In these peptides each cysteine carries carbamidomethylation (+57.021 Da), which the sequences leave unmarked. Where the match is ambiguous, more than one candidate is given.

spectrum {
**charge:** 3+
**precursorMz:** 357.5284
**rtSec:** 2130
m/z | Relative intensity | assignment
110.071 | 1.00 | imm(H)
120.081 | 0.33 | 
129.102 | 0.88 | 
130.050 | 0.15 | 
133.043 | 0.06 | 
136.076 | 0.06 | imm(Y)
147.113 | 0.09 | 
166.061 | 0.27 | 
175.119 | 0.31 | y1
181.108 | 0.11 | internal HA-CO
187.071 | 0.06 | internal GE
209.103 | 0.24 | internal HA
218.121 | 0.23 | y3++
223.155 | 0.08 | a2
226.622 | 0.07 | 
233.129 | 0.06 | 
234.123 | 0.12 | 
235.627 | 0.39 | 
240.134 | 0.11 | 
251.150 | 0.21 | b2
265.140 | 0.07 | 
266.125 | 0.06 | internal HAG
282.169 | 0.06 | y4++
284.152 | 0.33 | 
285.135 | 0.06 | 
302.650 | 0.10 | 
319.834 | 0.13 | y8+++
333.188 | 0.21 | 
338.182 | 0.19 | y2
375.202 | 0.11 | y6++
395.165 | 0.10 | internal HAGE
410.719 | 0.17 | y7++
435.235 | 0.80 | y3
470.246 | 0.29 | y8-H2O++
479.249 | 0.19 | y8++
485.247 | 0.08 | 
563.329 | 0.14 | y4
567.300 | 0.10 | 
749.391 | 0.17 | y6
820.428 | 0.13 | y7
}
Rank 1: IHAGEKPYR, 99%
Elemental formula: C48H75N15O13 | Precursor error: -3.3 ppm | Intensity explained: 58% | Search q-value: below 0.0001 | Measured neutral mass: 1069.563 Da

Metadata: Material from Mus musculus was analysed. The digest was prepared with trypsin. The instrument in this experiment was Orbitrap Exploris 480; ions were fragmented by HCD.